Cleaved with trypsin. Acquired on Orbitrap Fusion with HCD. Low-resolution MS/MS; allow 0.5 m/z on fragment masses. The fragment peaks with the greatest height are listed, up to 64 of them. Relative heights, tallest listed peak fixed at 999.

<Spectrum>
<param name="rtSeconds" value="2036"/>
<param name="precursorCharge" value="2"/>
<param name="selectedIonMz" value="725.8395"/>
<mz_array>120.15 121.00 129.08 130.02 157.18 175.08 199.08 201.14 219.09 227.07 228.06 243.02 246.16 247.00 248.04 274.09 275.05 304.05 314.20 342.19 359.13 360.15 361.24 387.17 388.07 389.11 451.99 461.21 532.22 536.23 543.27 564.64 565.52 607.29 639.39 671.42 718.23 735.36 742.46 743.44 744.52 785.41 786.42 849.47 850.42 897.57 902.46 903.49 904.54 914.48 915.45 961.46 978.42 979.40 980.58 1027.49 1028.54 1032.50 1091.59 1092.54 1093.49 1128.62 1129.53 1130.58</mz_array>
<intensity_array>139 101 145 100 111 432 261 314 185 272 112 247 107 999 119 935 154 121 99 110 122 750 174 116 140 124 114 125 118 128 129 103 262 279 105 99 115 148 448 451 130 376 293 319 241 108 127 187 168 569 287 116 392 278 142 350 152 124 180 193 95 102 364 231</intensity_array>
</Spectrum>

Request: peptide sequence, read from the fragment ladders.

Precursor m/z = 725.8395, charge = 2+, neutral mass = 1449.664 Da.

The y-ion series, read from the C-terminus, with a start of 19.018 (water plus a proton):
y1 175.08: +156.06 = R
y2 274.09: +99.01 = V
y4 536.23: +262.14 = maybe D + F, or D + M(+15.99), or M + M, or V + Y; order not shown
y5 607.29: +71.06 = A
y6 735.36: +128.07 = K/Q
y7 849.47: +114.11 = N
y8 978.42: +128.95 = E
y9 1091.59: +113.17 = L/I
From the last y ion up to MH+: 359.08 = a gap that this step does not resolve

b series | from N-terminus | start H+ (1.007):
b2 247.00: +245.99 = maybe D + M, or F + V, or M(+15.99) + V; order not shown
b3 360.15: +113.15 = L/I

Combined: [245.99 Da]LLEN(K/Q)A[262.14 Da]VR. These steps give only the mass of each gap. L stands for leucine or isoleucine, which have the same mass.

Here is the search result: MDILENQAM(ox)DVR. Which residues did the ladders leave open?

MD accounts for the 245.99 gap (calc. 246.067).
M(ox)D accounts for the 262.14 gap (calc. 262.062).
Peptide mass: 1449.659 Da (calculated).

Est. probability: 99%
Fragment assignments: y1-H2O 157.18; y1 175.08; a2 219.09; b2 247.00; y2 274.09; b3-H2O 342.19; b3 360.15; b3 M+1 361.24; y4 536.23; y5 607.29; y6 735.36; y7 849.47; y8 978.42; y8 M+1 979.40; y9 1091.59